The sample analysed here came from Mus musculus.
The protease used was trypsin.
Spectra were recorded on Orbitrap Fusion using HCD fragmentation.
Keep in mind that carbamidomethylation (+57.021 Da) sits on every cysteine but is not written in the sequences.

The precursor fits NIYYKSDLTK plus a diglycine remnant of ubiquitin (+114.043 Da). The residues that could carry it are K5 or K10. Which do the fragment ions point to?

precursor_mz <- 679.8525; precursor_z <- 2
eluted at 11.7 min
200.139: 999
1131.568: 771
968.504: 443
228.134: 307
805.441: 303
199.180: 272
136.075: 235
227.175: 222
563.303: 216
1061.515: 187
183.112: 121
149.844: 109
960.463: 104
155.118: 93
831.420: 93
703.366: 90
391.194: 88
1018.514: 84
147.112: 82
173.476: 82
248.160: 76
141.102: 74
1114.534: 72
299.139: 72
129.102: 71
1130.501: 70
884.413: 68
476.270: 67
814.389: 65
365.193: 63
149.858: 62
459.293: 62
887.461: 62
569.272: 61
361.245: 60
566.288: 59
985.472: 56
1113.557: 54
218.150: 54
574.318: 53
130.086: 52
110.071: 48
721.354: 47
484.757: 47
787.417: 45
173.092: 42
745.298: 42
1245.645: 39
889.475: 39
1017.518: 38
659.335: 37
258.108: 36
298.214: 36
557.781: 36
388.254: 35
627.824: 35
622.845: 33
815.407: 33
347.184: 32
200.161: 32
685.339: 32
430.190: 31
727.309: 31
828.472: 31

Modification site K5, peptide NIYYK(gg)SDLTK. On the basis of y1 at 147.112, y2 at 248.160 and y5 at 563.303, the site that fits is K5, not K10.

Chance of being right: 99%
Labelled peaks:
129.102: y1-H2O
130.086: y1-NH3
136.075: immonium Y
147.112: y1
200.139: a2
228.134: b2
248.160: y2
361.245: y3
391.194: b3
476.270: y4
484.757: y7^2
563.303: y5
566.288: y8^2
569.272: int(YYK(gg))
805.441: y6
968.504: y7
1113.557: y8-H2O
1114.534: y8-NH3
1131.568: y8